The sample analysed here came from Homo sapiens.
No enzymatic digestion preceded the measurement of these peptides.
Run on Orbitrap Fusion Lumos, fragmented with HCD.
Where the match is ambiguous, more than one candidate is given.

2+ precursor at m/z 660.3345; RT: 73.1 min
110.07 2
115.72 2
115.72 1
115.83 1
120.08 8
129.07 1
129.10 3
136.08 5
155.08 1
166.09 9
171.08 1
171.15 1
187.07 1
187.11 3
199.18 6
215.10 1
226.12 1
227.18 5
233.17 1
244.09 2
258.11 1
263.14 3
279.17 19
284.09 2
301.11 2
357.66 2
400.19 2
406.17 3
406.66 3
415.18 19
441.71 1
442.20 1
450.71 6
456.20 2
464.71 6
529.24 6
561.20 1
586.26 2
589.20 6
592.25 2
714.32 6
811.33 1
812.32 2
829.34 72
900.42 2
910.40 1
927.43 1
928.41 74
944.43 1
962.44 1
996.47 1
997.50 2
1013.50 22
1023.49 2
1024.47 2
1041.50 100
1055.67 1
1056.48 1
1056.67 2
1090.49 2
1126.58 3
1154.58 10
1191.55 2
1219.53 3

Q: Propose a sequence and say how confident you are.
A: RDQEGQDVLLF (confidence 99%)

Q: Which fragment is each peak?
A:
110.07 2 ?
115.72 2 ?
115.72 1 ?
115.83 1 ?
120.08 8 immonium F
129.07 1 ?
129.10 3 ?
136.08 5 ?
155.08 1 ?
166.09 9 y1+
171.08 1 ?
171.15 1 ?
187.07 1 internal EG
187.11 3 internal DV-CO
199.18 6 internal LL-CO
215.10 1 internal DV
226.12 1 ?
227.18 5 internal LL
233.17 1 ?
244.09 2 internal DQ
258.11 1 internal QE
263.14 3 ?
279.17 19 y2+
284.09 2 ?
301.11 2 internal GQD
357.66 2 b6++
400.19 2 b3+
406.17 3 b7-H2O++
406.66 3 b7-NH3++
415.18 19 b7++
441.71 1 ?
442.20 1 ?
450.71 6 ?
456.20 2 b8-NH3++
464.71 6 b8++
529.24 6 b4+
561.20 1 ?
586.26 2 b5+
589.20 6 ?
592.25 2 ?
714.32 6 b6+
811.33 1 b7-H2O+
812.32 2 b7-NH3+
829.34 72 b7+
900.42 2 a8+
910.40 1 b8-H2O+
927.43 1 ?
928.41 74 b8+
944.43 1 ?
962.44 1 ?
996.47 1 ?
997.50 2 ?
1013.50 22 a9+
1023.49 2 b9-H2O+
1024.47 2 b9-NH3+
1041.50 100 b9+
1055.67 1 ?
1056.48 1 ?
1056.67 2 ?
1090.49 2 ?
1126.58 3 a10+
1154.58 10 b10+
1191.55 2 ?
1219.53 3 ?

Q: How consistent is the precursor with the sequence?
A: The calculated m/z is 660.3331, so the error is +2.1 ppm.

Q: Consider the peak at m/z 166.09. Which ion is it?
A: m/z 166.09 is labelled y1+, which refers to the last residue (F), charge 1+.

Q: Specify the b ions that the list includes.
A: b3, b4, b5, b6, b7, b8, b9 and b10.

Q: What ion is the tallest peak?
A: The identity of the m/z 1041.50 peak is b9+: the first 9 residues (RDQEGQDVL), charge 1+.